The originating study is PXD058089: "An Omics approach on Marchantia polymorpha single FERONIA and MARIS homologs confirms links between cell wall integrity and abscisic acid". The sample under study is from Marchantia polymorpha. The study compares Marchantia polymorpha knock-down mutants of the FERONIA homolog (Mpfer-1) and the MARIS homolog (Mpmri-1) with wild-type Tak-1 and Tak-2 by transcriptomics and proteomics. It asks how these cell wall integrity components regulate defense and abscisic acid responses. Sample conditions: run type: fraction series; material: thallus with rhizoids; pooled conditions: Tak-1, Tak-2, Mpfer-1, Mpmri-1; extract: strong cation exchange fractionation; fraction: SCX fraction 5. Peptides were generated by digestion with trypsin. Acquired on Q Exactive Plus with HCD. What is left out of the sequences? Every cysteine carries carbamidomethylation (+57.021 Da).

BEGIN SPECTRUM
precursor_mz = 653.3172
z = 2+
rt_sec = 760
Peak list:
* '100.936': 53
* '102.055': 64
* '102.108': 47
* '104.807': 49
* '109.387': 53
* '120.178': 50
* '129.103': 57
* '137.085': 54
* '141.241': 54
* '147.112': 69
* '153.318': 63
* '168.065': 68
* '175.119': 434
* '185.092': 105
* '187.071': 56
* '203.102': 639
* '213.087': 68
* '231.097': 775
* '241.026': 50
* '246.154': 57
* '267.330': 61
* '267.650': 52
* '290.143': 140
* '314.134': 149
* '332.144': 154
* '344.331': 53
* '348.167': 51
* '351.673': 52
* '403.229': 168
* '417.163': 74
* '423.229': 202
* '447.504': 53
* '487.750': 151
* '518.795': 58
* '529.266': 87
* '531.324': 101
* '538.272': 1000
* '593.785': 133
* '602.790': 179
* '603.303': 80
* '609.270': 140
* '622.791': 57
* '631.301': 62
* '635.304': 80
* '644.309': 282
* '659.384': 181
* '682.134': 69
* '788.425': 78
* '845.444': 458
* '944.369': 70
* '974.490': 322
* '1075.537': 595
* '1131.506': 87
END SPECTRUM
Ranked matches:
#1 TETEGEQKIDR: 99%
Precursor mass error: -0.7 ppm | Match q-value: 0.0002 | Measured neutral mass: 1304.620 Da | Order taken from the database: none
Fragment annotation:
ion	m/z
y9++	538.272
b2	231.097
a2	203.102
y9	1075.537
y7	845.444
y1	175.119
y8	974.490
parent-H2O++	644.309
y7++	423.229
y5	659.384
y10++	602.790
y3	403.229
b3	332.144
y8++	487.750
b3-H2O	314.134
y2	290.143
y10-H2O++	593.785
y4	531.324
y9-H2O++	529.266
b10	1131.506
y6	788.425
internal ETEG	417.163
b2-H2O	213.087
immonium E	102.055
internal EG	187.071